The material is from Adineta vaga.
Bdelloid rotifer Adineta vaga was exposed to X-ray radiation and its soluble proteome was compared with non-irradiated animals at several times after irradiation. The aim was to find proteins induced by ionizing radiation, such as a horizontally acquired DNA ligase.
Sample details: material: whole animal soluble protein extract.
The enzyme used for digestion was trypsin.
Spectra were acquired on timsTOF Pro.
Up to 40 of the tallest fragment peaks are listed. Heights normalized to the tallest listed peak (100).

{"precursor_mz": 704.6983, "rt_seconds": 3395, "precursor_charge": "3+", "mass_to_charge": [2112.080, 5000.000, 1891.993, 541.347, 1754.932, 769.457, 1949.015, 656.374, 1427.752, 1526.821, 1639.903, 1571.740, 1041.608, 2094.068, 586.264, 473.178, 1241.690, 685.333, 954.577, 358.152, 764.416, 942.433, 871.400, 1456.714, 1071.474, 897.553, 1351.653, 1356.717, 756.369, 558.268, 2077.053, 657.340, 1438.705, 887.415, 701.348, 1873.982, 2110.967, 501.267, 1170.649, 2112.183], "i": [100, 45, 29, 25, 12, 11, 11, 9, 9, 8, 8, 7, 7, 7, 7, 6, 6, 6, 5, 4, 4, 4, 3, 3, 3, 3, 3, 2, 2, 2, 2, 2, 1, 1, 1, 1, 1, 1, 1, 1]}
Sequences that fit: {"YGHDLVADAESGKLDPVIGR": "99%"}
Mods: none
Chemical formula: C92H146N26O31
Calculated mass: 2111.0647 Da
Backbone bonds with an ion: 15 of 19
What each peak is: 358.152 b3, 473.178 b4, 541.347 y5, 558.268 a5, 586.264 b5, 656.374 y6, 657.340 a6, 685.333 b6, 756.369 b7, 769.457 y7, 871.400 b8, 897.553 y8, 942.433 b9, 954.577 y9, 1041.608 y10, 1071.474 b10, 1170.649 y11, 1241.690 y12, 1356.717 y13, 1427.752 y14, 1438.705 b14-H2O, 1456.714 b14, 1526.821 y15, 1571.740 b15, 1639.903 y16, 1754.932 y17, 1873.982 y18-H2O, 1891.993 y18, 1949.015 y19, 2112.080 prec